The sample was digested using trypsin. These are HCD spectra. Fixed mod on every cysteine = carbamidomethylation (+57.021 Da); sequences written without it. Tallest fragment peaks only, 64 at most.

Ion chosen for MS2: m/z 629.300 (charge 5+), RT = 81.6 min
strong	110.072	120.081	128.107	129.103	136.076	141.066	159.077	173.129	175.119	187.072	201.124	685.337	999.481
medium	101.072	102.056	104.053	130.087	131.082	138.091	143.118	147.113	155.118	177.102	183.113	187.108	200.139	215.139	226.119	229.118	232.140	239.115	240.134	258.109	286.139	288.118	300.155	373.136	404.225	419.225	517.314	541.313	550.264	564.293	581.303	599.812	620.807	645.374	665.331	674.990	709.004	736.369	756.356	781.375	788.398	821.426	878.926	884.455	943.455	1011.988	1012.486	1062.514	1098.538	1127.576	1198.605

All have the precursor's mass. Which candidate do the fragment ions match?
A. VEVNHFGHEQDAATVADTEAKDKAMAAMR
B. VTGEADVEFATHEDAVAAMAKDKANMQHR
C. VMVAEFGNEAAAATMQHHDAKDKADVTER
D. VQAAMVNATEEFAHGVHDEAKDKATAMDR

Answer: B

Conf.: 99%
Fragment assignments: 175.119 is y1; 286.139 is y4(2+); 756.356 is y6; 884.455 is y7; 999.481 is y8; 1127.576 is y9; 564.293 is y9(2+); 1198.605 is y10; 599.812 is y10(2+); 665.331 is y11(2+); 736.369 is y13(2+); 821.426 is y15(2+); 878.926 is y16(2+); 943.455 is y17(2+); 1011.988 is y18(2+); 674.990 is y18(3+); 1062.514 is y19(2+); 781.375 is y21(3+); 201.124 is b2; 183.113 is b2-H2O; 240.134 is b3-H2O; 173.129 is a2; 131.082 is int(TG-CO); 141.066 is int(TG-H2O); 159.077 is int(TG); 187.072 is int(GE); 200.139 is int(AK); 229.118 is int(VE); 239.115 is int(TH); 258.109 is int(GEA); 288.118 is int(TGE); 373.136 is int(GEAD); 101.072 is imm. Q; 102.056 is imm. E; 104.053 is imm. M; 110.072 is imm. H; 120.081 is imm. F; 1012.486 is y18(2+) M+1